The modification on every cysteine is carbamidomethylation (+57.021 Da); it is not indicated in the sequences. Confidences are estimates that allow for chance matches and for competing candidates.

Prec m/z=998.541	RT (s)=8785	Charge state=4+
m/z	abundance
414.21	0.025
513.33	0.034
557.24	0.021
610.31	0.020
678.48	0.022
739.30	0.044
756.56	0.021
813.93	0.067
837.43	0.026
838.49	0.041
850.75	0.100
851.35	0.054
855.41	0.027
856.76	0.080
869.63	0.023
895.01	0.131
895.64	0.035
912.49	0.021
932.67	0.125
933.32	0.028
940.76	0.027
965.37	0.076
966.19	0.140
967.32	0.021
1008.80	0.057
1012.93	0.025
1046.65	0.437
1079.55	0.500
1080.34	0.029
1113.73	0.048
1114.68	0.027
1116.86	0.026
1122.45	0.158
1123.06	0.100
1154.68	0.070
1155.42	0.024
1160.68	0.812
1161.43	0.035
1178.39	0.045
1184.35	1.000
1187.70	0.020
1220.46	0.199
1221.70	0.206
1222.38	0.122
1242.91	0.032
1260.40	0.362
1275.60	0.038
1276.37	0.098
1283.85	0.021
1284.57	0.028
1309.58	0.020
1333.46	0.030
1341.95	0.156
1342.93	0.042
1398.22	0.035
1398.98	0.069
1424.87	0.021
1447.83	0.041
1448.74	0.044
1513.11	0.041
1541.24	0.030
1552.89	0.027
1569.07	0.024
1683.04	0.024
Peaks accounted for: 1113.73 y9, 1242.91 y10, 678.48 y11(2+), 1220.46 y20(2+), 856.76 y21(3+), 1341.95 y22(2+), 895.01 y22(3+), 1398.22 y23(2+), 932.67 y23(3+), 1447.83 y24(2+), 1569.07 y26(2+), 1046.65 y26(3+), 1683.04 y28(2+), 1122.45 y28(3+), 1160.68 y29(3+), 1184.35 y30(3+), 1221.70 y31(3+), 1260.40 y32(3+), 513.33 b6, 855.41 b9, 1424.87 b14, 1552.89 b15, 850.75 y21-18(3+), 610.31 b7-17, 739.30 b8-17, 837.43 b9-18, 838.49 b9-17, 1079.55 y27(3+) or b11-18
Leading candidate: GGVDLANEVLEVIDQPNSFK[Label:13C(6)15N(2)]PLYELELPLEQK[Label:13C(6)15N(2)]IEK[Label:13C(6)15N(2)]
Estimated confidence: confident
Alternatives: none close
Mods: a heavy SILAC label on K20, a heavy SILAC label on K32 and a heavy SILAC label on K35
Calculated monoisotopic mass: 3990.1304 Da
Matched intensity: 75%
Cleavages seen: 14 of 34
From protein: Formate--tetrahydrofolate ligase (fhs, A6QHR5)
Protein's organism: Staphylococcus aureus
Measured neutral mass: 3990.135 Da

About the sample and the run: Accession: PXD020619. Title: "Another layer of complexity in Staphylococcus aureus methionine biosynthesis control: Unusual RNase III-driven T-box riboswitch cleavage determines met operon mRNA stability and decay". The sample under study is from Staphylococcus aureus subsp. aureus str. Newman. Enzyme used for proteolysis: trypsin. Ion dissociation was performed by CID. Fragment m/z values are accurate only to about 0.5.